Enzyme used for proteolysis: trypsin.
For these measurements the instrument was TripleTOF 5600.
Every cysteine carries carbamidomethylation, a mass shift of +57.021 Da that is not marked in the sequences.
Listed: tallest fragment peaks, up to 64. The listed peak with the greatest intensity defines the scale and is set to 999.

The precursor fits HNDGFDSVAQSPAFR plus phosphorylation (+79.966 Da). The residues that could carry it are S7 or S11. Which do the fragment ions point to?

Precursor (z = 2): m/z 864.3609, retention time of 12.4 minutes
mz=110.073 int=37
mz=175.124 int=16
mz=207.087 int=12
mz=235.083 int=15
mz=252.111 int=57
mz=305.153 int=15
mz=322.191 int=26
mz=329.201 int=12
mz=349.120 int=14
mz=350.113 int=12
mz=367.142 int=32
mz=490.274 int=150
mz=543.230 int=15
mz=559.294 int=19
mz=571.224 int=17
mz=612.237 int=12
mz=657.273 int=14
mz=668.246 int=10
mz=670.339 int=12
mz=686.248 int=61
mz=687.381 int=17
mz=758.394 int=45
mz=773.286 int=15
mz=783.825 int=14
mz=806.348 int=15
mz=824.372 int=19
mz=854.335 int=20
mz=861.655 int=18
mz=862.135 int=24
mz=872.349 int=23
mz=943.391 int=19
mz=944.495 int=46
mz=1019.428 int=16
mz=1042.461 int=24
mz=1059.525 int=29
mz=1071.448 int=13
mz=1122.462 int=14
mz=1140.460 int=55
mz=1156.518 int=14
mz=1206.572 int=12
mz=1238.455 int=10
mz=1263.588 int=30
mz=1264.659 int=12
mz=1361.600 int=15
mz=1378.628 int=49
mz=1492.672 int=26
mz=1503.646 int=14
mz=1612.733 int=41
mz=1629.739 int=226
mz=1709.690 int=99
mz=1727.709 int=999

b7 at 773.286, b8 at 872.349 and b9 at 943.391 can be matched with the modification on S11, but not with it on S7. The modification is on S11: HNDGFDSVAQS[+79.9663]PAFR.

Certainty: firm
Fragment ions: precursor at 1727.709, y4 at 490.274, b6 at 686.248, b2 at 252.111, b11-98 at 1140.460, y13-98 at 1378.628, y9-98 at 944.495, y7-98 at 758.394, imm(H) at 110.073, b3 at 367.142, y12-98 at 1263.588, y10-98 at 1059.525, y2 at 322.191, y14-98 at 1492.672, y9 at 1042.461, b8 at 872.349, b8-18 at 854.335, b9 at 943.391, y5-98 at 559.294, b5 at 571.224, y12 at 1361.600, b7 at 773.286, b2-17 at 235.083, a5 at 543.230, b3-18 at 349.120, y5 at 657.273, b10 at 1071.448, b3-17 at 350.113, y11-98 at 1206.572, b12(2+) at 668.246, b11 at 1238.455